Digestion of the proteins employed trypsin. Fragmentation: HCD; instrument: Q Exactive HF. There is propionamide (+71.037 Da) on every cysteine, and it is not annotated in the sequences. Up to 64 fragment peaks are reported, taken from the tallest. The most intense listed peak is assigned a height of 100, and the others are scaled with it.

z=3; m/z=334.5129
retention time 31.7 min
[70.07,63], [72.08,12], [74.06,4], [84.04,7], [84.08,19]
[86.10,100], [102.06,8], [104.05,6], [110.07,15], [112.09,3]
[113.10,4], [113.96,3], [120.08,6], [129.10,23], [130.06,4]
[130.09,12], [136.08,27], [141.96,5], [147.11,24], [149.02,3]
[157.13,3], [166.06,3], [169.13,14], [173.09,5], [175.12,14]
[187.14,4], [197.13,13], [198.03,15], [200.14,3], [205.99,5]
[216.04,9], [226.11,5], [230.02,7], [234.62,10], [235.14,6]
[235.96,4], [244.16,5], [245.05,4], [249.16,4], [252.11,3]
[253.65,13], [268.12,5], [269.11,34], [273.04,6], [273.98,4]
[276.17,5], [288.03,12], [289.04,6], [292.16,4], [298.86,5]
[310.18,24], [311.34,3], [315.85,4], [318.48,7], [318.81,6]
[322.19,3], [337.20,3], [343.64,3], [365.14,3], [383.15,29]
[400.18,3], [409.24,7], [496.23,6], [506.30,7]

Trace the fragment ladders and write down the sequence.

With m/z 334.5129 and charge 3+, the precursor has a neutral mass of 1000.517 Da.

y ladder, starting at 19.018 for water plus a proton, read from the C-terminus:
y1 147.11: +128.09 = K
y2 310.18: +163.07 = Y
y3 409.24: +99.06 = V
y4 506.30: +97.06 = P
Subtract the last y ion from the whole peptide (MH+): 495.22 = unidentified residues

b series (read from the N-terminus; start 1.007, a proton):
b2 269.11: +268.10 = a mass that would fit H + M
b3 383.15: +114.04 = N
b4 496.23: +113.08 = L/I

These singly charged ions give only part of the sequence: <268.10>NLPVYK. Leu and Ile weigh the same, so both are written L.

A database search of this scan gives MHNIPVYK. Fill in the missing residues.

Gap 268.10 -> MH (268.099)
The peptide's calculated mass is 1000.516 Da.

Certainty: 99%
Fragment matches:
70.07  imm(P)
72.08  imm(V)
74.06  y1^2+
84.08  imm(K-17)
86.10  imm(L/I)
104.05  imm(M)
110.07  imm(H)
129.10  y1-18
130.09  y1-17
136.08  imm(Y)
147.11  y1
169.13  int. PV-28
197.13  int. PV
252.11  int. HN
253.65  y4^2+
269.11  b2
292.16  y2-18
310.18  y2
365.14  b3-18
383.15  b3
409.24  y3
496.23  b4
506.30  y4